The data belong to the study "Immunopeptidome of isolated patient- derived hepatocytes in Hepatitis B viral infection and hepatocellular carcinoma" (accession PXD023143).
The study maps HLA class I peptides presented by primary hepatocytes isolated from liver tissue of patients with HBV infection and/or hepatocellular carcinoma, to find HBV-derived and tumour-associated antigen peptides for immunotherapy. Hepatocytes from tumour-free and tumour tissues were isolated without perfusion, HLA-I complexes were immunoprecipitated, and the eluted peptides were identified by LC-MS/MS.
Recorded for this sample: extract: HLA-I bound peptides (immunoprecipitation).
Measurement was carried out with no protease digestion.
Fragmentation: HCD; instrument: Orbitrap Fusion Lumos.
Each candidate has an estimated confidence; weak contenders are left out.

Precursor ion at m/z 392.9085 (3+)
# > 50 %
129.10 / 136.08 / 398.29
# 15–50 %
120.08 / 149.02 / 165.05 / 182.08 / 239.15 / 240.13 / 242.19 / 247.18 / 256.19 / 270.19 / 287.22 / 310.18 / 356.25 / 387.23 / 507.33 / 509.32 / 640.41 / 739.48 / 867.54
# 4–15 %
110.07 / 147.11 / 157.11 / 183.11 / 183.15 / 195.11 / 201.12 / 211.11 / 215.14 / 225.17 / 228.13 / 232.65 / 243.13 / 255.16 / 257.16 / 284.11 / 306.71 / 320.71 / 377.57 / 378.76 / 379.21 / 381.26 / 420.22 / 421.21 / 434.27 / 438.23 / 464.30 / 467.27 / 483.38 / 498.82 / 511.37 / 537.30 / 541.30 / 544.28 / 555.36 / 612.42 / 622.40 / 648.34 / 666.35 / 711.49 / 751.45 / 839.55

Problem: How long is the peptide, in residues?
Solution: A total of 9 residues.

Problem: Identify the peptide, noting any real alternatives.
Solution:
#1 RLKLEVQKY (almost certain)

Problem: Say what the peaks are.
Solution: 136.08 is imm Y, 182.08 is y(1)+, 211.11 is y(3)-NH3++, 215.14 is internal LE-CO, 228.13 is internal VQ, 243.13 is internal LE, 247.18 is b(4)-H2O++, 256.19 is b(4)++, 257.16 is internal QK, 270.19 is b(2)+, 310.18 is y(2)+, 320.71 is b(5)++, 381.26 is b(3)-NH3+, 387.23 is precursor-NH3+++, 398.29 is b(3)+, 420.22 is y(3)-H2O+, 421.21 is y(3)-NH3+, 434.27 is b(7)++, 438.23 is y(3)+, 483.38 is a(4)+, 511.37 is b(4)+, 537.30 is y(4)+, 612.42 is a(5)+, 622.40 is b(5)-H2O+, 640.41 is b(5)+, 648.34 is y(5)-H2O+, 666.35 is y(5)+, 711.49 is a(6)+, 739.48 is b(6)+, 839.55 is a(7)+, 867.54 is b(7)+

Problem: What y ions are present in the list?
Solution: y1, y2, y3, y4 and y5.

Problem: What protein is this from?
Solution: Cdc42-interacting protein 4 (TRIP10, Q15642), residues 456 to 464.